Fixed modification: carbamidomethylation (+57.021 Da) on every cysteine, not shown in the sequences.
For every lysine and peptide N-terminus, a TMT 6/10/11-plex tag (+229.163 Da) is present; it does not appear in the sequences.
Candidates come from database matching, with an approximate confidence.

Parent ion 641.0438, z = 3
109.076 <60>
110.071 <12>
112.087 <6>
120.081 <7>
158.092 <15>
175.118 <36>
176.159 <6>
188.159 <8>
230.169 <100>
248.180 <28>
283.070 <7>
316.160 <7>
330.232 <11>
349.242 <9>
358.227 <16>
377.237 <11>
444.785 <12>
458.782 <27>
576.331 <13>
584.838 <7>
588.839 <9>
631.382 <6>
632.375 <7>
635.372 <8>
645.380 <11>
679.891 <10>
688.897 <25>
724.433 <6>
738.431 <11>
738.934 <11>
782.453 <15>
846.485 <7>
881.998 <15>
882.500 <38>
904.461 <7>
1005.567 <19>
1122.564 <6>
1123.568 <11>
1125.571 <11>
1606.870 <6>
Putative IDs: {"QSGGKPYLSVITGR": "firm, 99%"}
Chemical formula: C80[13C]8H147N21[15N]2O24 | Precursor error: -5.3 ppm | Share of listed intensity explained: 54% | From protein: NEDD4-binding protein 2-like 2 (N4bp2, F8VQG7) | Residues: 1626-1639 | Measured neutral mass: 1920.110 Da
Peak annotations:
109.076 <60> = none
110.071 <12> = none
112.087 <6> = immonium R-NH3
120.081 <7> = none
158.092 <15> = y1-NH3
175.118 <36> = y1
176.159 <6> = none
188.159 <8> = none
230.169 <100> = cleaved tag
248.180 <28> = none
283.070 <7> = none
316.160 <7> = y3-NH3
330.232 <11> = a1
349.242 <9> = none
358.227 <16> = b1
377.237 <11> = none
444.785 <12> = none
458.782 <27> = b5 2+
576.331 <13> = none
584.838 <7> = none
588.839 <9> = b7 2+
631.382 <6> = none
632.375 <7> = y6
635.372 <8> = p-NH3 3+
645.380 <11> = b8 2+
679.891 <10> = b9-H2O 2+
688.897 <25> = b9 2+
724.433 <6> = none
738.431 <11> = b10 2+
738.934 <11> = y12 2+
782.453 <15> = y13 2+
846.485 <7> = none
881.998 <15> = none
882.500 <38> = none
904.461 <7> = none
1005.567 <19> = y9
1122.564 <6> = none
1123.568 <11> = none
1125.571 <11> = none
1606.870 <6> = none

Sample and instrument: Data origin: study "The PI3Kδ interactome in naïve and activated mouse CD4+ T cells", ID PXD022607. The sample was obtained from Mus musculus. Conditions of this sample: material: CD4+ T cell blasts; extract: streptavidin affinity purification; mixed: p110δ-AviTag vs control pull-down, unstimulated vs TCR-stimulated. Proteins were cut into peptides with trypsin. Instrument: Q Exactive Plus (fragmentation by HCD).